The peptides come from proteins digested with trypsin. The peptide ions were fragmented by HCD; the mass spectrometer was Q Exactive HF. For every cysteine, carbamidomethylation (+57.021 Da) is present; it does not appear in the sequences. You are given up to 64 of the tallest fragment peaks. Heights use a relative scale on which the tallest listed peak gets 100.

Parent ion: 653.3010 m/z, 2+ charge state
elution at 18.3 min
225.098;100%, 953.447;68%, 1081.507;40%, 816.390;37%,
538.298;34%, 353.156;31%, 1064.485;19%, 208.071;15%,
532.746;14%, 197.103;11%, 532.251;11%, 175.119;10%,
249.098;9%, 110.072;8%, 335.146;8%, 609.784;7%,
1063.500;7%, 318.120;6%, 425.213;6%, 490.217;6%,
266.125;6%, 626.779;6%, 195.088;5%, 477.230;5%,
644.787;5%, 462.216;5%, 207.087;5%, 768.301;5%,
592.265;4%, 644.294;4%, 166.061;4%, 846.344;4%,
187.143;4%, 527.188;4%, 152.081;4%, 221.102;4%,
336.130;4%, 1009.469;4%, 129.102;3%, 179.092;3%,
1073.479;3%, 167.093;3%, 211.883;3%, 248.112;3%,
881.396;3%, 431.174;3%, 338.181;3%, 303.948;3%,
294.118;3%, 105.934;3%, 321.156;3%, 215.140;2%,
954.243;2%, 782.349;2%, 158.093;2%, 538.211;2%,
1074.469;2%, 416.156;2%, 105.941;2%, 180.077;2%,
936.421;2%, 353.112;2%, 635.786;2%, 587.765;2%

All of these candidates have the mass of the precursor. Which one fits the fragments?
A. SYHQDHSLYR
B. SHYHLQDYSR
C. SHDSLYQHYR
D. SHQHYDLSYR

Answer: D, SHQHYDLSYR.

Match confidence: firm
Fragment assignments: y1 175.119, y2 338.181, y3 425.213, y4 538.298, y6 816.390, y7 953.447, y7^2 477.230, y8 1081.507, y9^2 609.784, b2 225.098, b3 353.156, b4 490.217, b6 768.301, b7 881.396, y1-NH3 158.093, y2-NH3 321.156, y7-NH3 936.421, y8-H2O 1063.500, y8-NH3 1064.485, y8-H2O^2 532.251, y8-NH3^2 532.746, b2-H2O 207.087, b3-H2O 335.146, b3-NH3 336.130, a2 197.103, p-H2O^2 644.294, p-NH3^2 644.787, int(HQ) 266.125, int(HYD) 416.156, imm(H) 110.072